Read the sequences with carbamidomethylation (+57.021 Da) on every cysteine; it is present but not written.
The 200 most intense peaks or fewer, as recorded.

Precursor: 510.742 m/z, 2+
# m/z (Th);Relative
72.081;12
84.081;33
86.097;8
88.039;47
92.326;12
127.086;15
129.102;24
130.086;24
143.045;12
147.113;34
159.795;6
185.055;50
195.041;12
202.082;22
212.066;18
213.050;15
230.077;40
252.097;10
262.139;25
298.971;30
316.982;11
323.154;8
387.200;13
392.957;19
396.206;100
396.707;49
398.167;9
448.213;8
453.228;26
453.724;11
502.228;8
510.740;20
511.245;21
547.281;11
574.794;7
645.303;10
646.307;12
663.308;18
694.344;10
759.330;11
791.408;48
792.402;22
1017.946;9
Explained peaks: 84.081 immonium K-NH3; 88.039 a1; 129.102 y1-H2O; 130.086 y1-NH3; 147.113 y1; 202.082 a2; 212.066 b2-H2O; 213.050 b2-NH3; 230.077 b2; 262.139 y2; 387.200 y6-H2O++; 396.206 y6++; 396.707 y6++ isotope; 453.228 y7++; 502.228 parent-NH3++; 510.740 parent++; 511.245 parent++ isotope; 547.281 y4; 645.303 int(PFRED); 694.344 y5; 759.330 b6; 791.408 y6
Match: DNPFREDK
Confidence in the match: firm, 99%
Chemical formula: C43H65N13O16 | Backbone bonds with an ion: 6 of 7

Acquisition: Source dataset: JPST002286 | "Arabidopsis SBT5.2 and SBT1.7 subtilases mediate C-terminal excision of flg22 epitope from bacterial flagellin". Conditions of this sample: organism: Arabidopsis thaliana; strain: Columbia; material: native 2D gel piece of submerged culture medium; genotype: wild type; medium: B5 liquid medium with 1% sucrose; extract: in-gel Lys-C/trypsin digest. Enzyme: trypsin. Spectra from Q Exactive, fragmentation method HCD.